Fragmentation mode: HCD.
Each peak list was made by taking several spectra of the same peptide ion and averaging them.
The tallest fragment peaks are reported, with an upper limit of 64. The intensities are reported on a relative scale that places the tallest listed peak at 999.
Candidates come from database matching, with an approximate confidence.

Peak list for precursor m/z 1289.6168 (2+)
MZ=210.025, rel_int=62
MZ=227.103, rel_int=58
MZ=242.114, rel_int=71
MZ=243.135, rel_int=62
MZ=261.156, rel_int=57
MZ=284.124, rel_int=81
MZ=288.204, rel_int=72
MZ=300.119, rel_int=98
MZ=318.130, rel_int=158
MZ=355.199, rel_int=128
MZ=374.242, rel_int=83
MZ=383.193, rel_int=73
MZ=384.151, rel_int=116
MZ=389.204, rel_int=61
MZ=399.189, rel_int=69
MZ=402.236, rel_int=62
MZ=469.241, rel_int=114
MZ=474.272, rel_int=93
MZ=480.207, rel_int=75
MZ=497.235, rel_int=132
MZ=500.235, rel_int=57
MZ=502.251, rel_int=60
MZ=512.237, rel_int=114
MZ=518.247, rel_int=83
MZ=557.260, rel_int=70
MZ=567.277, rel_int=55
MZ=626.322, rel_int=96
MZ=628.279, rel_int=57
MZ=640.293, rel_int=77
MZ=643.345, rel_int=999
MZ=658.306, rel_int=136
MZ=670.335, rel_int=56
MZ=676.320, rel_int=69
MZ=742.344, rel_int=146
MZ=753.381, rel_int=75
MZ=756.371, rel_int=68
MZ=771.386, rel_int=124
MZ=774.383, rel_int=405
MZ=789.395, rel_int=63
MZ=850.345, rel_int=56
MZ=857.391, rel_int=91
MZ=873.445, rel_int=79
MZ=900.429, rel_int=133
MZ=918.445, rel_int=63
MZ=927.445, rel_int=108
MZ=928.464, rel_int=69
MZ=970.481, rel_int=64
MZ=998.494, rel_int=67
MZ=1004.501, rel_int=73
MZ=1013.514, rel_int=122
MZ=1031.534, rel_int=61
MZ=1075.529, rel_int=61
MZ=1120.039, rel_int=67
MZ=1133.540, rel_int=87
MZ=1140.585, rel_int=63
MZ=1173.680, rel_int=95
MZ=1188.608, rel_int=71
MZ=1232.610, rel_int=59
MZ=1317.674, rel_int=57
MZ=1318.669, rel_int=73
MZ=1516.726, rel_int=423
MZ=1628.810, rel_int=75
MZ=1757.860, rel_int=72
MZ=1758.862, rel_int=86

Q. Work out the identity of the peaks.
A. {"y3": 374.242, "y6": 643.345, "y7": 774.383, "y8": 873.445, "y9": 1004.501, "y10": 1133.540, "y11": 1232.610, "y15": 1628.810, "y16": 1757.860, "b3": 318.130, "b5": 518.247, "b7": 676.320, "y6-NH3": 626.322, "y7-H2O": 756.371, "b3-H2O": 300.119, "b4-H2O": 399.189, "b5-H2O": 500.235, "b6-H2O": 557.260, "b7-H2O": 658.306, "PE internal": 227.103, "EL internal": 243.135, "PEG internal": 284.124, "PEGV internal": 383.193, "PGDN internal": 384.151, "PGDNI internal": 497.235, "PEGVE internal": 512.237, "y16 13C": 1758.862}

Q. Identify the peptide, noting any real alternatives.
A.
  TTDVTGTI[+31.9898]ELPEGVEMVMPGDNIK	confident, 99%

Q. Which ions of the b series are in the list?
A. b3, b5 and b7.